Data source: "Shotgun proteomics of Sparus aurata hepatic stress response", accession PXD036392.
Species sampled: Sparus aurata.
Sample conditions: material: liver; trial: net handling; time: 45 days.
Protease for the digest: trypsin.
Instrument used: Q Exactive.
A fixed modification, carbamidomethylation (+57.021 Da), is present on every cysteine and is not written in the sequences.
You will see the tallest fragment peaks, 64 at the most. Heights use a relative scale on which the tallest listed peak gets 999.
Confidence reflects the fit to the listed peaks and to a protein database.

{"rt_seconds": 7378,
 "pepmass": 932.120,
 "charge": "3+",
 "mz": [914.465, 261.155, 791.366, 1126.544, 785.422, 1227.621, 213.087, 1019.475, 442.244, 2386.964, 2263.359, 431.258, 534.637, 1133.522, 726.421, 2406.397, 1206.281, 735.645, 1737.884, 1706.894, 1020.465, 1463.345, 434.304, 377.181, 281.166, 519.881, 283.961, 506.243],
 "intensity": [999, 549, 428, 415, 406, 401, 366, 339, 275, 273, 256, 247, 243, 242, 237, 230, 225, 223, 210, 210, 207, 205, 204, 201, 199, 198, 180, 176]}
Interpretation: RTTVNAAAEPDFLQFNDLACEAVGGK (0.90)
Mods: only the fixed ones
Formula: C120H188N34O41S
Calculated monoisotopic mass: 2793.3392 Da
Intensity explained: 48%
Cleavages seen: 8 of 25
Species: Sparus aurata
Assignments:
* 213.087 = int PD
* 261.155 = y3
* 431.258 = y5
* 785.422 = b8
* 791.366 = y8
* 914.465 = b9
* 1019.475 = y10
* 1126.544 = b11
* 1133.522 = y11